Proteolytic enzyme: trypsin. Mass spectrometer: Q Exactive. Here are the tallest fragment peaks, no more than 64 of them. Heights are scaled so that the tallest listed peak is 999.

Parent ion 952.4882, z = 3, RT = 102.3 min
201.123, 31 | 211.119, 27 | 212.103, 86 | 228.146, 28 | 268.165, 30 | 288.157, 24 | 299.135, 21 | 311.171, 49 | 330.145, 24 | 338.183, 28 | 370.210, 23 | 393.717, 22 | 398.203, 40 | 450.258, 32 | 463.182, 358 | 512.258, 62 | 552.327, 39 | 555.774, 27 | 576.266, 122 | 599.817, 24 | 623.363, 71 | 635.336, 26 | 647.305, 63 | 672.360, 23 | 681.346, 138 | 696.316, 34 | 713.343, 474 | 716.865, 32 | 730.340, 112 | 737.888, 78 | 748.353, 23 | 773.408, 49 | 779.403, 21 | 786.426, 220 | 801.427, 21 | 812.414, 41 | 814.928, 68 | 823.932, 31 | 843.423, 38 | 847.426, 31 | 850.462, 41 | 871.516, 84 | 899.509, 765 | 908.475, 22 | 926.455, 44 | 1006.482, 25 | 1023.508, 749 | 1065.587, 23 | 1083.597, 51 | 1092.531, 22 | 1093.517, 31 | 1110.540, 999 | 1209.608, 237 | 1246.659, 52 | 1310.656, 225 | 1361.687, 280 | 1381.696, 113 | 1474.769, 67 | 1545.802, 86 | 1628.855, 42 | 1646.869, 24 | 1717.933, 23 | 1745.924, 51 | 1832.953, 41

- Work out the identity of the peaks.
  m/z 338.183: y2+
m/z 713.343: y5+
m/z 812.414: y6+
m/z 926.455: y7+
m/z 1023.508: y8+
m/z 512.258: y8++
m/z 1110.540: y9+
m/z 555.774: y9++
m/z 1209.608: y10+
m/z 1310.656: y11+
m/z 1381.696: y12+
m/z 228.146: b2+
m/z 552.327: b5+
m/z 623.363: b6+
m/z 786.426: b7+
m/z 393.717: b7++
m/z 899.509: b8+
m/z 450.258: b8++
m/z 1083.597: b10+
m/z 1246.659: b11+
m/z 1361.687: b12+
m/z 681.346: b12++
m/z 1474.769: b13+
m/z 737.888: b13++
m/z 1545.802: b14+
m/z 773.408: b14++
m/z 823.932: b15++
m/z 1745.924: b16+
m/z 1832.953: b17+
m/z 696.316: y5-NH3+
m/z 1006.482: y8-NH3+
m/z 1092.531: y9-H2O+
m/z 1093.517: y9-NH3+
m/z 211.119: b2-NH3+
m/z 1065.587: b10-H2O+
m/z 1628.855: b15-H2O+
m/z 814.928: b15-H2O++
m/z 908.475: b17-NH3++
m/z 871.516: a8+
m/z 1717.933: a16+
m/z 201.123: internal TV
m/z 212.103: internal PN
m/z 288.157: internal TVS
m/z 299.135: internal SPN
m/z 311.171: internal PNV
m/z 398.203: internal VSPN
m/z 463.182: internal PSYD
m/z 576.266: internal PSYDL
m/z 647.305: internal PSYDLA

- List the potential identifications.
  #1 ARPNIAYLPSYDLATVSPNVPMFYR (0.99)

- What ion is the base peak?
  m/z 1110.540: y9+, the last 9 residues (SPNVPMFYR), charge 1+.

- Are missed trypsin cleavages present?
  None present.